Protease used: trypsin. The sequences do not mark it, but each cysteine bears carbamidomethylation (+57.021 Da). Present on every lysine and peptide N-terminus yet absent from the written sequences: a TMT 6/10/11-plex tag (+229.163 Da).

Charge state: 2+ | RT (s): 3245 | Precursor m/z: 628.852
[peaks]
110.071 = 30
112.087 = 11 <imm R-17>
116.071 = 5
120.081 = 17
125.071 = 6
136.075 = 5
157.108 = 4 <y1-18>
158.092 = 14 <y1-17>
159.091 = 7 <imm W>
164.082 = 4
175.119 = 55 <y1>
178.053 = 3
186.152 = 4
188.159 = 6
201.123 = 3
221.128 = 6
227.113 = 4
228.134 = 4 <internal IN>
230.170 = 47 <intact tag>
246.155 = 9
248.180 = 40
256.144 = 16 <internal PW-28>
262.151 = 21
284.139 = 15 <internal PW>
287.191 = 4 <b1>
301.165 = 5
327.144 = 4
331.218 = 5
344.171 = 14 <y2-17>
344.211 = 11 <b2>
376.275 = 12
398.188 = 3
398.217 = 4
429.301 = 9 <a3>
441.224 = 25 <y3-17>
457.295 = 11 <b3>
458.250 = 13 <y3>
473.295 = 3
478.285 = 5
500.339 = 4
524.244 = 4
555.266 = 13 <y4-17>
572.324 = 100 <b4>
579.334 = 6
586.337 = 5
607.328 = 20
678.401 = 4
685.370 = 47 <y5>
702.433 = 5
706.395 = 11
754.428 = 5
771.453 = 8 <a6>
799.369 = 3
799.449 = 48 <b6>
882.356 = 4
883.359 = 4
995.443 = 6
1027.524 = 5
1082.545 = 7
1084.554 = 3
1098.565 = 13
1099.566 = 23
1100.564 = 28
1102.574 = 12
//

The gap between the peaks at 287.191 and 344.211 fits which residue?
The match is glycine (G): gap 57.020, residue mass 57.021.

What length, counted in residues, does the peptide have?
9 residues.

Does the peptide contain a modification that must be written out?
The answer is no.

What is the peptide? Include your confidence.
GGLDINPWR (98%)

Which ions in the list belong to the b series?
b1, b2, b3, b4 and b6.

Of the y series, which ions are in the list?
y1, y3 and y5.

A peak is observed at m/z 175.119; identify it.
You are looking at y1 at m/z 175.119, which corresponds to the last residue (R), charge 1+.